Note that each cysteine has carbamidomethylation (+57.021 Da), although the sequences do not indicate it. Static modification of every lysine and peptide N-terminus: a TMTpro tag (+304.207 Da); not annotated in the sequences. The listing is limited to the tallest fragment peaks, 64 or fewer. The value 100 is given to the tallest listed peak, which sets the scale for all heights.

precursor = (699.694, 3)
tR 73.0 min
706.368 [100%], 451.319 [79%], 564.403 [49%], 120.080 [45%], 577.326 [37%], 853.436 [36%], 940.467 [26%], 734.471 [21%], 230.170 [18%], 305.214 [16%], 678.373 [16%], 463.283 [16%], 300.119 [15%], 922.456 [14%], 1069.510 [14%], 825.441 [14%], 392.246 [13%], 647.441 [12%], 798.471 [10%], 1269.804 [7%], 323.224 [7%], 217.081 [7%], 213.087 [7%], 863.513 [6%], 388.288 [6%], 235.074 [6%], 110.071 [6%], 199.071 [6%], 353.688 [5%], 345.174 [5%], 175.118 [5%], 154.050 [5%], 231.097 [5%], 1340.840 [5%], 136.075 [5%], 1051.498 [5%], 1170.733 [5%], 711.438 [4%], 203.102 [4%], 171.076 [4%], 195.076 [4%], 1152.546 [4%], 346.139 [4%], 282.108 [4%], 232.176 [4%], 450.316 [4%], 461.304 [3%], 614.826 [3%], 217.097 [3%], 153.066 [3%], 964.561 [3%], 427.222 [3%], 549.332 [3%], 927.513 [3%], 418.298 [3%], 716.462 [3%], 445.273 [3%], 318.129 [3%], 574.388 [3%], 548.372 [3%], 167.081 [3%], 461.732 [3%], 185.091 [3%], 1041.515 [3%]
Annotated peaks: {"y1": 451.319, "y2": 564.403, "y3": 711.438, "y4": 798.471, "y5": 927.513, "b1": 392.246, "b2": 463.283, "b3": 577.326, "b4": 706.368, "b5": 853.436, "b6": 940.467, "b7": 1069.510, "y3-CH4SO": 647.441, "y4-CH4SO": 734.471, "y5-CH4SO": 863.513, "y6-CH4SO": 964.561, "b2-H2O": 445.273, "b6-H2O": 922.456, "b7-H2O": 1051.498, "b8-H2O": 1152.546, "a3": 549.332, "a4": 678.373, "a5": 825.441, "a7": 1041.515, "int SE-H2O": 199.071, "int ET-CO": 203.102, "int ET-H2O": 213.087, "int SE": 217.081, "int ET": 231.097, "int SM[+15.9949]": 235.074, "int SET-H2O": 300.119, "int SET": 318.129, "imm(F)": 120.080, "whole tag": 305.214}
Proposed peptides:
1. SANEFSETESM[+15.9949]LK, probability 99%
Matched intensity: 81%; Backbone bonds with an ion: 12 of 12; Precursor neutral mass: 2096.060 Da

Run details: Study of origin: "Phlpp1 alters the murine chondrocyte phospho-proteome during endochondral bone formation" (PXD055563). The material is from Mus musculus. For digestion, trypsin was used. Measurements were performed with Orbitrap Fusion Lumos as the instrument.